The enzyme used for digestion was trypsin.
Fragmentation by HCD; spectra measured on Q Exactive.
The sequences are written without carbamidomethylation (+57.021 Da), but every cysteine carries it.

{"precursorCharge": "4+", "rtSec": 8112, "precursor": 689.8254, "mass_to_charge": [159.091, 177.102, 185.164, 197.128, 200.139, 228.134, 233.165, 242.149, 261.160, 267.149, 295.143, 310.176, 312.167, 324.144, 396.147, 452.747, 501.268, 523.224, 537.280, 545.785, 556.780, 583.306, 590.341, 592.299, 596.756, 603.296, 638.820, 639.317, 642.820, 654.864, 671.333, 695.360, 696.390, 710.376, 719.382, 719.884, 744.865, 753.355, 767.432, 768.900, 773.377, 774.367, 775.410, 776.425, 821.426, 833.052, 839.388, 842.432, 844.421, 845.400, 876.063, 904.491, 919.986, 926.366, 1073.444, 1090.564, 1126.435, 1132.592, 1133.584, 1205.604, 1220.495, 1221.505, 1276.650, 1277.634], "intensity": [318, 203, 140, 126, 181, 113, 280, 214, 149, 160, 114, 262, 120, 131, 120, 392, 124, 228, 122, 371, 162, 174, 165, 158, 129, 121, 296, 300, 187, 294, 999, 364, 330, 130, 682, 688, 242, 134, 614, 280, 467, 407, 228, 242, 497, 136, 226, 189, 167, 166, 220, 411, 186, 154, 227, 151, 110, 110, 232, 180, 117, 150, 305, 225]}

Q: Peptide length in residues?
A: 22 residues.

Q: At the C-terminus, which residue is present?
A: It is lysine (K).

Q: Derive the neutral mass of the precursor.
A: The value is 2755.272 Da, the product of (m/z − 1.00728) and 4.

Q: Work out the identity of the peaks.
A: {"y2": 310.176, "y5": 583.306, "y6": 696.390, "y7": 767.432, "y8": 904.491, "y8(2+)": 452.747, "y9": 1090.564, "y9(2+)": 545.785, "y10": 1205.604, "y10(2+)": 603.296, "y11": 1276.650, "y11(2+)": 638.820, "y12(2+)": 695.360, "y13(2+)": 768.900, "y14(2+)": 842.432, "b2": 242.149, "b7": 926.366, "b8": 1073.444, "b9": 1220.495, "y9-NH3(2+)": 537.280, "imm(W)": 159.091, "y11(2+) isotope": 639.317, "b9 isotope": 1221.505}

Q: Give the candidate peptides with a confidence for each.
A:
1) LQEEHECFFFIADWHALTTAYK (prob. 0.99)

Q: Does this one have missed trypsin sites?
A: Zero.

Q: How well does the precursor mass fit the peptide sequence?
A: From the calculated m/z, 689.8258, an error of -0.6 ppm follows.